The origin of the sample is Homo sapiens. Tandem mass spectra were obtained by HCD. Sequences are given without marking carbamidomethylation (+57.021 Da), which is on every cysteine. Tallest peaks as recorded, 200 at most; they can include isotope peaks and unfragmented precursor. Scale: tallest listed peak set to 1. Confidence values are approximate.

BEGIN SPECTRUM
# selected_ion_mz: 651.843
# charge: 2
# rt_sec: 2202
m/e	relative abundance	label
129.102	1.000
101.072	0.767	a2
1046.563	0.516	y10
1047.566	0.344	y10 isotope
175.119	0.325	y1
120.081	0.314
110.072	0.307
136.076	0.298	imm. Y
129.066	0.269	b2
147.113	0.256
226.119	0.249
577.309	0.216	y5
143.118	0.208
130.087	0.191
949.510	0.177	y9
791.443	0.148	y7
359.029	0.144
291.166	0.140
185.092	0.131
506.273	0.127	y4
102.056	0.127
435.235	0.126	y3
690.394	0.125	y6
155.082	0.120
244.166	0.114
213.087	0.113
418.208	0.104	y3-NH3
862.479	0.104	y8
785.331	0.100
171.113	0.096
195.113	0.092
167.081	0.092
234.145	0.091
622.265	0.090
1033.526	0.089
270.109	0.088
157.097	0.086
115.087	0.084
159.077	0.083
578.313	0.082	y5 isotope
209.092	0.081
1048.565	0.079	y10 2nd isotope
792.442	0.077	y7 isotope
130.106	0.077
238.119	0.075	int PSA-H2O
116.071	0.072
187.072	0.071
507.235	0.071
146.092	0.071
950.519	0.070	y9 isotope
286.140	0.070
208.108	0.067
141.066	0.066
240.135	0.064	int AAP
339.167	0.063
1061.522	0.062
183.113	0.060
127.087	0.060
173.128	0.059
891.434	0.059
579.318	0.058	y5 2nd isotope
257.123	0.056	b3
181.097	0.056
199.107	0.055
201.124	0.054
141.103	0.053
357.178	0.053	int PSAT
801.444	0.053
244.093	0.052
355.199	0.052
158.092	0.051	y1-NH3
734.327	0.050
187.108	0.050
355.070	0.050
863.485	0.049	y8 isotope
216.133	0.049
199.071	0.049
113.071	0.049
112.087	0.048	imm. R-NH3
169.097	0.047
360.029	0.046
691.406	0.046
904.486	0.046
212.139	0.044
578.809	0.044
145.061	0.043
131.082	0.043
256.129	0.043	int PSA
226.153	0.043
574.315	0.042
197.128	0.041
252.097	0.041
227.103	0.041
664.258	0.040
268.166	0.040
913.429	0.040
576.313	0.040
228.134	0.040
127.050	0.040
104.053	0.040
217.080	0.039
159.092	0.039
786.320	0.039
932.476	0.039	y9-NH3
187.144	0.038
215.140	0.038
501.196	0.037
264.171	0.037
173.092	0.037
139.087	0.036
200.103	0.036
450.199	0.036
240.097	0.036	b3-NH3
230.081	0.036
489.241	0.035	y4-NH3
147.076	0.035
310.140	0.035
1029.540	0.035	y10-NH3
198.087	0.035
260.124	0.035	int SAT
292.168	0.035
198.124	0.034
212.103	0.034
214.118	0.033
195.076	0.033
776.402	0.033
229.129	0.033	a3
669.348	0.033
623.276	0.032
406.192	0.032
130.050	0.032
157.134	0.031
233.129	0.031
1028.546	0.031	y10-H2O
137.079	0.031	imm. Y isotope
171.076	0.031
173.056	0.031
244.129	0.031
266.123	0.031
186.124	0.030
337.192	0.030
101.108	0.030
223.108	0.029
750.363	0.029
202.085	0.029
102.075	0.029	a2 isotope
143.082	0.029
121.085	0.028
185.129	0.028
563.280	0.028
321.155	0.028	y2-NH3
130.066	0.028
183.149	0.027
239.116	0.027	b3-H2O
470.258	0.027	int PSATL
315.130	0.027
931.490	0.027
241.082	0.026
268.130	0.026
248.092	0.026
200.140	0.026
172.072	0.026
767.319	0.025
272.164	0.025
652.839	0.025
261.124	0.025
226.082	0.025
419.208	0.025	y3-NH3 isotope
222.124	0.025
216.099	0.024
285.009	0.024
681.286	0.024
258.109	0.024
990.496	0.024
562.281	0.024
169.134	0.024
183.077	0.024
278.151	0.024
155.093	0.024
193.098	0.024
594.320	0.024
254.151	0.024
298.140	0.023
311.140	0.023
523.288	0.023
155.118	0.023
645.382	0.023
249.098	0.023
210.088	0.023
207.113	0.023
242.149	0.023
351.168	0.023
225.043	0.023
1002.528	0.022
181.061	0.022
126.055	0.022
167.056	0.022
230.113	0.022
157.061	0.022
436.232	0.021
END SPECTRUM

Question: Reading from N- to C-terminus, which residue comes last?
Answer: Arginine (R).

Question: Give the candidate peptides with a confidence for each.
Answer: GAQPSATLAAPYR [99%]